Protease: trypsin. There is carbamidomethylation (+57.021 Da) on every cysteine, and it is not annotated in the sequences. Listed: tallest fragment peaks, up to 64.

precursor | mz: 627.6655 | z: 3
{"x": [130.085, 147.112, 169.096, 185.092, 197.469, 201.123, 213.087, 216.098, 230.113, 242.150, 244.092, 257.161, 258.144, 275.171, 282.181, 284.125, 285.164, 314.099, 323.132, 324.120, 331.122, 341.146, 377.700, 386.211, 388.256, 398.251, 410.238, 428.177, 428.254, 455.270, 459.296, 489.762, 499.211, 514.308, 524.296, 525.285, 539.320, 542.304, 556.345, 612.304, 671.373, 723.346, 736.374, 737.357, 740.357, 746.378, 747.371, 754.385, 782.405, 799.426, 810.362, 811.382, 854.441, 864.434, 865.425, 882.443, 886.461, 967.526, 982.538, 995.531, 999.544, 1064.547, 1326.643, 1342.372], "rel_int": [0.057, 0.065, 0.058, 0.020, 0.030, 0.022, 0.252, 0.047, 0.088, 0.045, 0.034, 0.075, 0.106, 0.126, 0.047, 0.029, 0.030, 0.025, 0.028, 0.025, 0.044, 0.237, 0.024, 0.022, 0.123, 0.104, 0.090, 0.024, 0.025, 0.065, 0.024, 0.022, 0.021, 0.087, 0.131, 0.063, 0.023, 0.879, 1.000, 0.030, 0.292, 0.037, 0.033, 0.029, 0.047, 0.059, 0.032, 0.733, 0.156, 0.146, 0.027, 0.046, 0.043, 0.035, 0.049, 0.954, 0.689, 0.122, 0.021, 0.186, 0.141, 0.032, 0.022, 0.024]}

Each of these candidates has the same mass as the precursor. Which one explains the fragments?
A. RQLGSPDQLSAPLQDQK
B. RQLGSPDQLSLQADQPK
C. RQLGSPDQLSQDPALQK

Result: C, RQLGSPDQLSQDPALQK.

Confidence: 99%
Identified fragments: y5 = 556.345, b8 = 882.443, b5 = 542.304, b7 = 754.385, y8 = 886.461, y6 = 671.373, internal-PD = 213.087, internal-PDQ = 341.146, b9 = 995.531, y7-NH3 = 782.405, y7 = 799.426, y9 = 999.544, b5-H2O = 524.296, y2 = 275.171, y3 = 388.256, a9 = 967.526, y2-NH3 = 258.144, b3 = 398.251, internal-PALQ = 410.238, a5 = 514.308, y2-H2O = 257.161, y1 = 147.112, b4 = 455.270, b5-NH3 = 525.285, internal-PA = 169.096, y1-NH3 = 130.085, b8-NH3 = 865.425, internal-SQ = 216.098, internal-PAL = 282.181, internal-QL = 242.150, internal-SQD = 331.122, y16-NH3^2 = 854.441, b8-H2O = 864.434, internal-DQ = 244.092, b7-H2O = 736.374, b10-H2O = 1064.547, b14^2 = 747.371, b2 = 285.164, internal-DPA = 284.125, b7-NH3 = 737.357, internal-SPDQ = 428.177, b7^2 = 377.700, y4 = 459.296, y5-NH3 = 539.320, internal-LS = 201.123, internal-SP = 185.092